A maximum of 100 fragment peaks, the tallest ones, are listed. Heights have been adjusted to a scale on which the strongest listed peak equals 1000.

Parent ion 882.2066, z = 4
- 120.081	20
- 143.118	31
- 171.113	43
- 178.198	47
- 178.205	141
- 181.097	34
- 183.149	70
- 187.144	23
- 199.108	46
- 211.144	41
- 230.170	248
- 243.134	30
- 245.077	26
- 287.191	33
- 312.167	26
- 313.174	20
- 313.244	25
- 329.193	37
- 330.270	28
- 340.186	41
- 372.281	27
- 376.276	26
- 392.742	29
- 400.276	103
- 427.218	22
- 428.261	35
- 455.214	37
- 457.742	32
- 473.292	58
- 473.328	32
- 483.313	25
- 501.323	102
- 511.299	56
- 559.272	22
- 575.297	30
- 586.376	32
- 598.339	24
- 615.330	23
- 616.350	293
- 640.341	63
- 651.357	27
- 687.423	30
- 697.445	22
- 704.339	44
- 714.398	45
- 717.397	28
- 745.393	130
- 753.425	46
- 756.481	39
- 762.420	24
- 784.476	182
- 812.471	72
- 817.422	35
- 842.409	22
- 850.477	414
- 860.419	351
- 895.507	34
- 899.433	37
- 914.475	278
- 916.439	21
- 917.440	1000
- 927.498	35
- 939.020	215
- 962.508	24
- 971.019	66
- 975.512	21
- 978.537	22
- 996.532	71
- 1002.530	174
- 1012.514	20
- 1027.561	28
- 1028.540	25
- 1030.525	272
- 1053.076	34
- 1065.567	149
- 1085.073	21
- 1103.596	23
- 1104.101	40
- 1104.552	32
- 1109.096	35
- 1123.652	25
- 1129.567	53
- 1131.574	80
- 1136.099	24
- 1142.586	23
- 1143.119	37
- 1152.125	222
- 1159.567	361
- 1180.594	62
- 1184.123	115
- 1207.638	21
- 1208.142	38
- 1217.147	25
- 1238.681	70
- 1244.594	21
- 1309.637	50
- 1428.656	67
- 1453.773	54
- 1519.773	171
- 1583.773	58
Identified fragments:
y3 +GPR: 329.193
y4 +V: 428.261
y5 +M[Oxidation]: 575.297
y6 +E: 704.339
y7 +L: 817.422
y8 +P: 914.475
y8^2: 457.742
y10 +SQ: 1129.567
y11 +D: 1244.594
y14 +PLE: 1583.773
y15^2 +K[TMT6plex]: 971.019
y16^2 +D: 1028.540
y17^2 +I: 1085.073
y19^2 +PT: 1184.123
b1 +[TMT6plex]-G: 287.191
b2 +L: 400.276
b3 +T: 501.323
b4 +D: 616.350
b5 +E: 745.393
b6 +D: 860.419
b7 +G: 917.440
b8 +L: 1030.525
b9 +E: 1159.567
y3-17: 312.167
y5-64: 511.299
y6-64: 640.341
y7-64: 753.425
y8-64: 850.477
y9-64: 978.537
y10-64: 1065.567
y11-64: 1180.594
y12-64: 1309.637
y14-64: 1519.773
y15-64^2: 939.020
y15-17^2: 962.508
y16-64^2: 996.532
y17-64^2: 1053.076
y19-64^2: 1152.125
b3-18: 483.313
b4-18: 598.339
b6-18: 842.409
b7-18: 899.433
b8-18: 1012.514
a2: 372.281
a3: 473.328
a5: 717.397
a8: 1002.530
a9: 1131.574
int(GL-28): 143.118
int(GL): 171.113
int(PT-18): 181.097
int(PL-28): 183.149
int(PT): 199.108
int(PL): 211.144
int(LE): 243.134
int(DE): 245.077
int(LEP): 340.186
int(PTID): 427.218
int(PLED): 455.214
int(DK[TMT6plex]): 473.292
int(IDK[TMT6plex]): 586.376
int(TIDK[TMT6plex]): 687.423
int(K[TMT6plex]PLE): 697.445
int(PTIDK[TMT6plex]): 784.476
whole tag: 230.170
Peptide candidates:
* [TMT6plex]-GLTDEDGLEPTIDK[TMT6plex]PLEDSQPLEM[Oxidation]VGPR, 99%
Elemental formula: C146[13C]8H251N35[15N]2O54S
Monoisotopic mass: 3524.7962 Da
Matched intensity: 84%
Cleavages seen: 21 of 27
Protein match: Inter-alpha-trypsin inhibitor heavy chain H1 (Itih1, Q61702)
Species: Mus musculus
Another precursor seems to contribute: [TMT6plex]-GAQEVFNELPC[Carbamidomethyl]EYVEPHELR [z=3] - b4 615.330, y5 651.357, b5 714.398, b7 975.512, b8 1104.552, y11 1428.656

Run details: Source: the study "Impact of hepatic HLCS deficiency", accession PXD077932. The sample material stems from Mus musculus. Sample conditions: run type: fraction series; material: liver; genotype: Hlcs floxed; time: 24 h fasted; tmt mix: eGFP-injected control and iCre-injected Hlcs liver knockout; fraction: 20. Peptides were produced with trypsin as the protease. Fragmentation: HCD; instrument: Orbitrap Fusion Lumos.